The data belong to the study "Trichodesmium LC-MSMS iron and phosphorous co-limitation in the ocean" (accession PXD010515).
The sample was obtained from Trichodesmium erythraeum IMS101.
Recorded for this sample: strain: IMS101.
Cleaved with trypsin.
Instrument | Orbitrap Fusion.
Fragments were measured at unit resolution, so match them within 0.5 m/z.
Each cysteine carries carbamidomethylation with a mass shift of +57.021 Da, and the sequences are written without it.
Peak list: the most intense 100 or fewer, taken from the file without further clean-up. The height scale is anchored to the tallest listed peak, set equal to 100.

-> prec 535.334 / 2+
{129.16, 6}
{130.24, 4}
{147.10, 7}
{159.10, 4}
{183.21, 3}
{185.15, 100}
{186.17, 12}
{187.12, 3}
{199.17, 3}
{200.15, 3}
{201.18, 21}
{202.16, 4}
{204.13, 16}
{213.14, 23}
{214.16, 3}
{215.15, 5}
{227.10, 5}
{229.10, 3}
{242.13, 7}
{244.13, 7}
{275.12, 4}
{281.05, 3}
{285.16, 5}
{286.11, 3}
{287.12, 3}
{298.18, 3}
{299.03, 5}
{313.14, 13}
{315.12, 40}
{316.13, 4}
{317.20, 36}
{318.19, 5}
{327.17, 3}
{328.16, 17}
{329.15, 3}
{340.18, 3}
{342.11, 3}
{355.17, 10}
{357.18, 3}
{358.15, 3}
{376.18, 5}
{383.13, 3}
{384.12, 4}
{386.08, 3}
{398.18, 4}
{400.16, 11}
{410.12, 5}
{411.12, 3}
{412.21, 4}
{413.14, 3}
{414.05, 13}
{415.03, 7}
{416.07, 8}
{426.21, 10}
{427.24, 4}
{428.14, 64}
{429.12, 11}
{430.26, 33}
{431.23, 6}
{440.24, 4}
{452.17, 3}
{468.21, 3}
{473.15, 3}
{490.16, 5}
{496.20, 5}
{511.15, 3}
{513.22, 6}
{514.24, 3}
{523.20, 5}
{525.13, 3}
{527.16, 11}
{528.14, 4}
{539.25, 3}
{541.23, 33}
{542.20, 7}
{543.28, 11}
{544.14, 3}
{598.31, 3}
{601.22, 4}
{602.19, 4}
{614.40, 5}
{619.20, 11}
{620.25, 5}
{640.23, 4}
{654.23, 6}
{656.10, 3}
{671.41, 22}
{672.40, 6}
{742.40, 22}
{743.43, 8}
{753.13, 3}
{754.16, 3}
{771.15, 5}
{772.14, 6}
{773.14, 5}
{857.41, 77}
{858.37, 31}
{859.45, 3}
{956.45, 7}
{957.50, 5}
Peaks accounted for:
| m/z | ion |
|---|---|
| 147.10 | y1 +K |
| 204.13 | y2 +G |
| 317.20 | y3 +L |
| 430.26 | y4 +I |
| 543.28 | y5 +I |
| 614.40 | y6 +A |
| 671.41 | y7 +G |
| 742.40 | y8 +A |
| 857.41 | y9 +D |
| 956.45 | y10 +V |
| 213.14 | b2 +LV |
| 328.16 | b3 +D |
| 527.16 | b6 +AGA |
| 185.15 | a2 |
| 431.23 | y4 isotope |
| 528.14 | b6 isotope |
| 544.14 | y5 isotope |
| 672.40 | y7 isotope |
| 743.43 | y8 isotope |
| 858.37 | y9 isotope |
| 957.50 | y10 isotope |
Possible identities: {"LVDAGAIILGK": 0.99}
Formula: C49H88N12O14
Matched intensity: 46%
Backbone bonds with an ion: 10 of 10
Measured neutral mass: 1068.653 Da
Order not fixed by the main ion series: none